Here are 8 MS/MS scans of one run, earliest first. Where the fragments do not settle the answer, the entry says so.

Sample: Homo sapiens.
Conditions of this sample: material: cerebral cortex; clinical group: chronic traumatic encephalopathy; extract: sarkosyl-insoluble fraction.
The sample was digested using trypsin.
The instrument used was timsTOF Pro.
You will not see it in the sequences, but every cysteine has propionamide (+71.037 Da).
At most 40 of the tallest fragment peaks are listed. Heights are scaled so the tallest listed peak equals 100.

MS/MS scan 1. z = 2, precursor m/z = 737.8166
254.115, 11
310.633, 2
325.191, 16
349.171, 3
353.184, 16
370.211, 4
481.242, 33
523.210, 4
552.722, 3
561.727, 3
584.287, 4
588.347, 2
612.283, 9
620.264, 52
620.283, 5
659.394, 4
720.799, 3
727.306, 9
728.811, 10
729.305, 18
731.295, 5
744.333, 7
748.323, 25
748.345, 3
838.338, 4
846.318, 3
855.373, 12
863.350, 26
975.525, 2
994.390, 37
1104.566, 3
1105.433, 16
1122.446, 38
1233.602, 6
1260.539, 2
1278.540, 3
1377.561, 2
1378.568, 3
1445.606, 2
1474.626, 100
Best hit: not identified

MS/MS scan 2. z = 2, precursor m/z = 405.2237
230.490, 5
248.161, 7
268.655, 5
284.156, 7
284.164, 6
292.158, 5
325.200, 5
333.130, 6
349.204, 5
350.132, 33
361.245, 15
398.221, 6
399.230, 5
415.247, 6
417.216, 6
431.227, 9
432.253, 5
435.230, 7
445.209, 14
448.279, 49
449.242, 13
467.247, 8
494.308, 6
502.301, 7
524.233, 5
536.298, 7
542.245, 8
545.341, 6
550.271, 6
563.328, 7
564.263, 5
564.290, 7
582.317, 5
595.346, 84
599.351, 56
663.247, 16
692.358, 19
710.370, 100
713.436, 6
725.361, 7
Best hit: VDFSITK, fairly confident, 95%
Mods: none | Chemical formula: C37H60N8O12 | Theoretical neutral mass: 808.4331 Da | Explained intensity: 55% | Bonds covered: 5 of 6
Peak labels: y2 at 248.161; int DFS at 350.132; y3 at 361.245; y4 at 448.279; int FSIT at 449.242; y5 at 595.346; y6-H2O at 692.358; y6 at 710.370

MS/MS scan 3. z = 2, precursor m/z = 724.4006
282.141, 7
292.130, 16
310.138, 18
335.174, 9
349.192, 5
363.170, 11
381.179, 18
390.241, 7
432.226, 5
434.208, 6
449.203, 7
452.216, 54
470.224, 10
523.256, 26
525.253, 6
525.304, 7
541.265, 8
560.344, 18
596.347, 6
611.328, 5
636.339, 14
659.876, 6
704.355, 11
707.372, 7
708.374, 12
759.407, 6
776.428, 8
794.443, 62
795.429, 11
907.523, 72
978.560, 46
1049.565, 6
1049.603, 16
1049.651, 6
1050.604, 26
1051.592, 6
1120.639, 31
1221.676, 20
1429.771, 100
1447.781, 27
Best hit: no peptide assigned

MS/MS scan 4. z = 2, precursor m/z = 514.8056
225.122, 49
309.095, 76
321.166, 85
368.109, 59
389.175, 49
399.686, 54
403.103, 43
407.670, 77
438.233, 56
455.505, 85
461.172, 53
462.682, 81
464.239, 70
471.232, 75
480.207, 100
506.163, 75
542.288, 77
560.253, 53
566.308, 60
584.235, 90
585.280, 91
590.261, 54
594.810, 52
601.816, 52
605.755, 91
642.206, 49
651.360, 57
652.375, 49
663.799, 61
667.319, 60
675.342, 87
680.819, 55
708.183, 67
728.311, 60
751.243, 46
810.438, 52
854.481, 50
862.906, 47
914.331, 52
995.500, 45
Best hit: no confident match

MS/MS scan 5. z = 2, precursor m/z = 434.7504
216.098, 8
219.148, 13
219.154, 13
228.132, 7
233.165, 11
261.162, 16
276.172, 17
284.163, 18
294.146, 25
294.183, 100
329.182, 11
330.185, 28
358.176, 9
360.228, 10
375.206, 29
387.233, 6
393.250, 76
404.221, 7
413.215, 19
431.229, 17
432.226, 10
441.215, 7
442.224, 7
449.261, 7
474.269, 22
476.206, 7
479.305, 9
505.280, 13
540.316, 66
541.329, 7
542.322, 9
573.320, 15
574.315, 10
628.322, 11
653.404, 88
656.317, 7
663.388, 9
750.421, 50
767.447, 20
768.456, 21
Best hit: TNLFVFK, leaning, 75%; TNIFVFK, doubtful, 10%
I/L variants: identical fragment masses.
Peak labels, assuming the first: b2 at 216.098; int LF-CO at 233.165; int LF at 261.162; y2-H2O at 276.172; y2 at 294.183; b3 at 329.182; int LFV at 360.228; int NLF at 375.206; y3 at 393.250; int NLFV at 474.269; y4 at 540.316; y5 at 653.404; y6-NH3 at 750.421; y6 at 767.447

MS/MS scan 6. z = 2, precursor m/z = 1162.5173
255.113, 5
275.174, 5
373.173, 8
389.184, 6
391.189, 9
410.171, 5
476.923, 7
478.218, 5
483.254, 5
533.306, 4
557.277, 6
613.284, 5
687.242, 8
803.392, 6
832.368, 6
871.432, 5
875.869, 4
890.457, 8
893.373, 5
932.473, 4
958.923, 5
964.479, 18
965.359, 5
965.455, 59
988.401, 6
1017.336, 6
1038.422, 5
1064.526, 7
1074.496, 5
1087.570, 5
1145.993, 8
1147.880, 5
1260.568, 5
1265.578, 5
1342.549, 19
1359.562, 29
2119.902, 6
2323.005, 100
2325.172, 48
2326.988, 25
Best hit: unassigned

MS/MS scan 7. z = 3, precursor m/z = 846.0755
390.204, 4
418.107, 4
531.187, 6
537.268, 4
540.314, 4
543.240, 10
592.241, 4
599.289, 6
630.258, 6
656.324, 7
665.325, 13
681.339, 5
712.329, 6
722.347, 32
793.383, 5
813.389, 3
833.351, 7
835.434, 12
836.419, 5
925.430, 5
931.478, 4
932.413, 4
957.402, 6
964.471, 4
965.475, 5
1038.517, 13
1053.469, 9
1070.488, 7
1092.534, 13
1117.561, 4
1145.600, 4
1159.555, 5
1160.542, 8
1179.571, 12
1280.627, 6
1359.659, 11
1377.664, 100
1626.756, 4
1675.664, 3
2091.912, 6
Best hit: unassigned

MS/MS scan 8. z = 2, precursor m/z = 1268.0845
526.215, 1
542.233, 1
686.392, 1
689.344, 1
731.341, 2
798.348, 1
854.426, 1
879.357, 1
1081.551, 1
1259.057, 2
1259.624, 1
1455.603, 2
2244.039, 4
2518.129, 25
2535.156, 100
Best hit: no peptide assigned